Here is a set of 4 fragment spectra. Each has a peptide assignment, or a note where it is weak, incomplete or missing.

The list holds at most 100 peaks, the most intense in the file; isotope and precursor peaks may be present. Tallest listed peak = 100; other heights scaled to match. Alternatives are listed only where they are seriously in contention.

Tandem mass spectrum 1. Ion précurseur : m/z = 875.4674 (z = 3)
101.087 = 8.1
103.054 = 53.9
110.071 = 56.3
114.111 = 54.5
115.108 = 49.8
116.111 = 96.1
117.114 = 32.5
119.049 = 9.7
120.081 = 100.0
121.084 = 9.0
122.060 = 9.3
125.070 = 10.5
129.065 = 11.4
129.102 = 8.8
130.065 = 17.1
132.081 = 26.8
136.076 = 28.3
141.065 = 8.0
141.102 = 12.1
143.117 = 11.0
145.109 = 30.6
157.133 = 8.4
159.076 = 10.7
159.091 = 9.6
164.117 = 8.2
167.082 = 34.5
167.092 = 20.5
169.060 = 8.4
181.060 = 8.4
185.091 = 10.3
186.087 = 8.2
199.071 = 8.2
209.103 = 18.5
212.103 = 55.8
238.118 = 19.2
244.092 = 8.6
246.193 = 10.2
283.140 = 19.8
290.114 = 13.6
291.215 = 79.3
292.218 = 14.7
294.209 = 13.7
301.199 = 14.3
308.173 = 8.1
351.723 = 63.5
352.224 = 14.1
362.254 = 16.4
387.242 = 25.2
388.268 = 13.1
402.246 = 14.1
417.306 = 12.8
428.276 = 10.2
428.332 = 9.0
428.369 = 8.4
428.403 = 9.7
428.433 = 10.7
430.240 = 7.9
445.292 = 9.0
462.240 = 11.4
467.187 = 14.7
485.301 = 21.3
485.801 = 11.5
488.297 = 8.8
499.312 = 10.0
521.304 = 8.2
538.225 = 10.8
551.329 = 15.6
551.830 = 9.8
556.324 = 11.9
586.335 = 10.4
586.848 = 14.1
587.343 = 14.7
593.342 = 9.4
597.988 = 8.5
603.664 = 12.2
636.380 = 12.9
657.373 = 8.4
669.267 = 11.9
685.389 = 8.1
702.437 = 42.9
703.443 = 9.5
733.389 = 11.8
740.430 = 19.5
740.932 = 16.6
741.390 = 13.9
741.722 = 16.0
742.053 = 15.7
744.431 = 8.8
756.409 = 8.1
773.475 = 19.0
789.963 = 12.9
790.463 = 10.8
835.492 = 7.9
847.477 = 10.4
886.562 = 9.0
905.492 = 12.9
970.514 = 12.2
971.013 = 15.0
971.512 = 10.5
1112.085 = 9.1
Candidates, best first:
1. [iTRAQ4plex]-K[iTRAQ4plex]VADALTNAVAHVDDMPNALSAL, probability 0.99
Precursor mass error: -3.0 ppm; Matched intensity: 43%; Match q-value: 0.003
Fragment assignments:
tag reporter	116.111
b4++	351.723
imm H	110.071
tag reporter	114.111
tag reporter	115.108
b4+	702.437
tag reporter	117.114
tag ion	145.109
b5++	387.242
b7-H2O++	485.301
int(PNA)	283.140
b12++	740.430
b5+	773.475
b12++ 13C	740.932
b8++	551.329
b16++ 13C	971.013
int(HVDD)	467.187
b9++	586.848
b4++ 13C	352.224
b3++	294.209
b13++	789.963
b10++	636.380
b1+	417.306
b16++	970.514
b7-H2O++ 13C	485.801
b13++ 13C	790.463
b16++ 13C2	971.512
b14++	847.477
b8++ 13C	551.830
b4+ 13C	703.443
b6+	886.562
int(VAH)	308.173
y7+	685.389

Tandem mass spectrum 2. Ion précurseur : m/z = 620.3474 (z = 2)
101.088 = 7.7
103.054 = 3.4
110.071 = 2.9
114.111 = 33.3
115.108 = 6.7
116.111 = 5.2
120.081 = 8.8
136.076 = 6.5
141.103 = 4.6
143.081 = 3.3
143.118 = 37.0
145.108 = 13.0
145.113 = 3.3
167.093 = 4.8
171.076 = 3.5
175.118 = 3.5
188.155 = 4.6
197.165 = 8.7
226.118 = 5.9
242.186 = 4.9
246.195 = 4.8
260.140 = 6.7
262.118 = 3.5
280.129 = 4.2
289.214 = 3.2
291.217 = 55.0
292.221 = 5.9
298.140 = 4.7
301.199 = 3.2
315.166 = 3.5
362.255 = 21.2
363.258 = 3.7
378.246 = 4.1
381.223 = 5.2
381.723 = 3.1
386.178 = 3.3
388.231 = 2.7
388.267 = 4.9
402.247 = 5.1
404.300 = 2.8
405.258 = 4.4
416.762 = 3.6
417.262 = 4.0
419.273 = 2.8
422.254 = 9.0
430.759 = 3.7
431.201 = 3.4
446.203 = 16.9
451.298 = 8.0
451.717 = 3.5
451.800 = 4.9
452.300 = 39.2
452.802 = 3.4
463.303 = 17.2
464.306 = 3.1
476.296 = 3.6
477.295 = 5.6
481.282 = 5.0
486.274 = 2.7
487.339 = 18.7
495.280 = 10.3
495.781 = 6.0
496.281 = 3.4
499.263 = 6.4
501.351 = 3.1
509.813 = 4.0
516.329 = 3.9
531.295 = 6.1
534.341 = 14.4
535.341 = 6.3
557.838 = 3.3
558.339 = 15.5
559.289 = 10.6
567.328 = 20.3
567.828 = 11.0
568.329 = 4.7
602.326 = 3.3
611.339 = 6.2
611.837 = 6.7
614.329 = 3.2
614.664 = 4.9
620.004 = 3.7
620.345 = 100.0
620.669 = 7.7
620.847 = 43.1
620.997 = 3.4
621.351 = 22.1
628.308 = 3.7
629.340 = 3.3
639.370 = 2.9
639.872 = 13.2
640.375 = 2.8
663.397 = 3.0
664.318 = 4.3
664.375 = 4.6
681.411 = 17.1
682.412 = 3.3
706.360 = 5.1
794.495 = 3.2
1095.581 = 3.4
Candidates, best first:
1. [iTRAQ4plex]-DE[Carbamidomethyl]IFATAK[iTRAQ4plex], probability 0.75
Fragment assignments:
precursor++	620.345
y1+	291.217
precursor++ 13C	620.847
tag reporter	114.111
precursor++ 13C2	621.351
y2+	362.255
y3+	463.303
y5+	681.411
b2+	446.203
y4+	534.341
b3+	559.289
imm F	120.081
tag reporter	115.108
b1+	260.140
precursor-NH3++	611.837
y4+ 13C	535.341
precursor-H2O++	611.339
a3+	531.295
y1+ 13C	292.221
tag reporter	116.111
b4+	706.360
y4-H2O+	516.329
y2+ 13C	363.258
y5+ 13C	682.412
y6+	794.495
y3+ 13C	464.306
y5-H2O+	663.397

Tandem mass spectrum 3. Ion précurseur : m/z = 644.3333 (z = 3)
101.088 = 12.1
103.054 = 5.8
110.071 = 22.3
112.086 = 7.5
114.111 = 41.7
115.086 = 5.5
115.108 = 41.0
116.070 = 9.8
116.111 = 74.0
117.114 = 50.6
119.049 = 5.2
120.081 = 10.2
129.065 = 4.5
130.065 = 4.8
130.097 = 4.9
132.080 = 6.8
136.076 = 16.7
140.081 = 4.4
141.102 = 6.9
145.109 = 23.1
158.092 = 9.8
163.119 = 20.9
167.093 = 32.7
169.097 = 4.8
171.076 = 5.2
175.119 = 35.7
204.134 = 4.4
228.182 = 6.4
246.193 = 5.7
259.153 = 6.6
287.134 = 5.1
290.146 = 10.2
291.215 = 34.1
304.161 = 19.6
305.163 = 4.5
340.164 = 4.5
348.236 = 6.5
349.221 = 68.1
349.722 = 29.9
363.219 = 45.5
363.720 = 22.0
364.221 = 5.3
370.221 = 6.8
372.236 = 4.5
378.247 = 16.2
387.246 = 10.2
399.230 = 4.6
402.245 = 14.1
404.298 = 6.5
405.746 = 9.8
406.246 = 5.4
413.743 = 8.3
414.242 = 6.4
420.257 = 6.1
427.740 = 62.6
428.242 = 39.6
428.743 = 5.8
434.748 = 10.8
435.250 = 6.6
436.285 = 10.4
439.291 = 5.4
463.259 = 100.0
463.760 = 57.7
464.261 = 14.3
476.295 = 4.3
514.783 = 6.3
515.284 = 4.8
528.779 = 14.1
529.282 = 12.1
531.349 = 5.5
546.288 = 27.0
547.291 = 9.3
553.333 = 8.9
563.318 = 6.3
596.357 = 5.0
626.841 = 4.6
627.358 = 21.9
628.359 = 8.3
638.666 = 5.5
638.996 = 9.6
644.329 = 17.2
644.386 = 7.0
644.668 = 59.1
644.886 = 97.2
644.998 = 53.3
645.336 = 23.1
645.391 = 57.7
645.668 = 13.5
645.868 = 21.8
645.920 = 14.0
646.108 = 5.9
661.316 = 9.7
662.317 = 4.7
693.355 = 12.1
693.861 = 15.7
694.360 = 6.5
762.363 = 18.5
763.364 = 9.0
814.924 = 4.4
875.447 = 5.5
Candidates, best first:
1. [iTRAQ4plex]-NK[iTRAQ4plex]H[Carbamidomethyl]EAMITDLEER, probability 0.75
Fragment assignments:
b5++	463.259
tag reporter	116.111
b4++	427.740
b5++ 13C	463.760
tag reporter	117.114
b3++	363.219
tag reporter	114.111
tag reporter	115.108
b4++ 13C	428.242
y1+	175.119
y4+	546.288
tag ion	145.109
imm H	110.071
b3++ 13C	363.720
y2+	304.161
y6+	762.363
b9++ 13C	693.861
b5++ 13C2	464.261
b6++	528.779
b6++ 13C	529.282
b9++	693.355
y1-NH3+	158.092
y5+	661.316
y4+ 13C	547.291
y6+ 13C	763.364
imm R-NH3	112.086
b1+	259.153
b9++ 13C2	694.360
b4++ 13C2	428.743
y7+	875.447
b2+	531.349
b3++ 13C2	364.221
y2-NH3+	287.134
y5+ 13C	662.317
b8-H2O++	626.841
y2+ 13C	305.163

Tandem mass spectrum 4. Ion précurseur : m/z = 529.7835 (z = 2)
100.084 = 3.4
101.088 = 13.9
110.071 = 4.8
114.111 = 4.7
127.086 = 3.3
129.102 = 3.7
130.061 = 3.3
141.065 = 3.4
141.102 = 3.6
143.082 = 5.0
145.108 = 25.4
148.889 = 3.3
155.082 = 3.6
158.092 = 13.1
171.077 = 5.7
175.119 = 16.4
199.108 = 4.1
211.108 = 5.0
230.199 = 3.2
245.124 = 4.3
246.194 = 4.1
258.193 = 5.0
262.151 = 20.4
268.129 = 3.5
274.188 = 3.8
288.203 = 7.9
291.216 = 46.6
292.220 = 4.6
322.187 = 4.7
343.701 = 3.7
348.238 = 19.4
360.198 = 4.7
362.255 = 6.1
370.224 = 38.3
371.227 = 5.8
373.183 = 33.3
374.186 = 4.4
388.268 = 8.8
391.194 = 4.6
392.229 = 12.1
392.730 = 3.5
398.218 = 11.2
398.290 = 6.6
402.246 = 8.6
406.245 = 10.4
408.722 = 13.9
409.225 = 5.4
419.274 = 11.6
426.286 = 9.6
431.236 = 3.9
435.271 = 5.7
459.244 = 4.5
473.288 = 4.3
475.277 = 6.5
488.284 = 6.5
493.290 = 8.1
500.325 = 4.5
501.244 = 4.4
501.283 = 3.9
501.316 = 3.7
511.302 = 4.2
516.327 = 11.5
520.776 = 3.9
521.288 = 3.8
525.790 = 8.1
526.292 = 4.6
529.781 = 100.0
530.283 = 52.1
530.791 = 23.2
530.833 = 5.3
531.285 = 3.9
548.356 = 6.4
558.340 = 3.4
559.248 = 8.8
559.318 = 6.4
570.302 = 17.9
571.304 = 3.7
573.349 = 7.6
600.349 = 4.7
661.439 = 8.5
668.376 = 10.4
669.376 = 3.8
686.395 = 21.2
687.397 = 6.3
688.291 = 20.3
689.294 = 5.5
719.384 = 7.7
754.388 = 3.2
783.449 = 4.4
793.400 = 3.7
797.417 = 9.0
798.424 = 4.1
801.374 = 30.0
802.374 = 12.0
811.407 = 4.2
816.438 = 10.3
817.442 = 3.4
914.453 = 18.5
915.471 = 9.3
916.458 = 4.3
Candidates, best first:
1. [iTRAQ4plex]-LLEGE[Dehydrated]ESR, probability 0.85
Precursor mass error: -0.1 ppm; Matched intensity: 40%
Fragment assignments:
precursor++	529.781
precursor++ 13C	530.283
y3-H2O+	373.183
y7+	801.374
tag ion	145.108
y2+	262.151
y6+	688.291
y1+	175.119
y1-NH3+	158.092
y7+ 13C	802.374
b5+	668.376
b6+	797.417
y5+	559.248
y6+ 13C	689.294
b1+	258.193
tag reporter	114.111
y3+	391.194
b3+	500.325
y3-H2O+ 13C	374.186
y2-NH3+	245.124
b6+ 13C	798.424
precursor-H2O++	520.776
b5+ 13C	669.376
a1+	230.199

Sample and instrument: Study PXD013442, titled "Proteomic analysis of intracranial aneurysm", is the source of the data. The sample was sourced from Homo sapiens. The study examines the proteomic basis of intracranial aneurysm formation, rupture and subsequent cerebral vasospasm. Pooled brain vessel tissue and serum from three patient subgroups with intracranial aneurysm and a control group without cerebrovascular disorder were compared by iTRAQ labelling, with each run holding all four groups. Proteins were digested with trypsin. The fragmentation method was HCD, and the measurements were made on LTQ Orbitrap.